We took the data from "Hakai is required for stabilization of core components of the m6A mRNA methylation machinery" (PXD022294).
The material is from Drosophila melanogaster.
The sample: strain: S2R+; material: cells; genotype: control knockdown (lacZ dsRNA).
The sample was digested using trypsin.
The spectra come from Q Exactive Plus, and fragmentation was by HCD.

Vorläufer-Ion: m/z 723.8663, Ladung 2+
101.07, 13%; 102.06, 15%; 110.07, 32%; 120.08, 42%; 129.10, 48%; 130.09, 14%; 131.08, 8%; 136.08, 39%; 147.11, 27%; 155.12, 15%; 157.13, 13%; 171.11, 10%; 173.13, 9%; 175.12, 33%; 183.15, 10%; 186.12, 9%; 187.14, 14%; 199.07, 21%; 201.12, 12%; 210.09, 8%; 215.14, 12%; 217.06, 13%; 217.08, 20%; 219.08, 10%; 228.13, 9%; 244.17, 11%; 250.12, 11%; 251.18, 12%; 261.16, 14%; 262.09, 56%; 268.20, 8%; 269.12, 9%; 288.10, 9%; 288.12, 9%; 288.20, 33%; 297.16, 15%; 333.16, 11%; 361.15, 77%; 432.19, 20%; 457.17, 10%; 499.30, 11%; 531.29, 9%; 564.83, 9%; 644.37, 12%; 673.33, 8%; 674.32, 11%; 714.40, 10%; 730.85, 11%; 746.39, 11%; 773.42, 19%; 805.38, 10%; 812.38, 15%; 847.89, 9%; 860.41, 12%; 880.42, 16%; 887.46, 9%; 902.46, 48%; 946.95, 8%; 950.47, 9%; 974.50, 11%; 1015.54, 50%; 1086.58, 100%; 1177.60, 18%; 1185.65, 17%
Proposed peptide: M[+15.9949]NVALEELQDLR
ID confidence: 99%
Other candidates: none in contention
Calculated monoisotopic mass: 1445.7184 Da; Precursor mass error: -0.3 ppm; Cleavages seen: 9 of 11; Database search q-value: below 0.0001; Source protein: Dynein heavy chain, cytoplasmic (Dhc64C, P37276); Protein positions: 1309-1320; Organism: Drosophila melanogaster
Annotated peaks:
101.07  imm Q
102.06  imm E
171.11  internal-VA
175.12  y_1
262.09  b_2
288.20  y_2
297.16  b_3-CH4SO
333.16  a_3
361.15  b_3
432.19  b_4
531.29  y_4
644.37  y_5
674.32  b_6
773.42  y_6
902.46  y_7
1015.54  y_8
1086.58  y_9
1185.65  y_10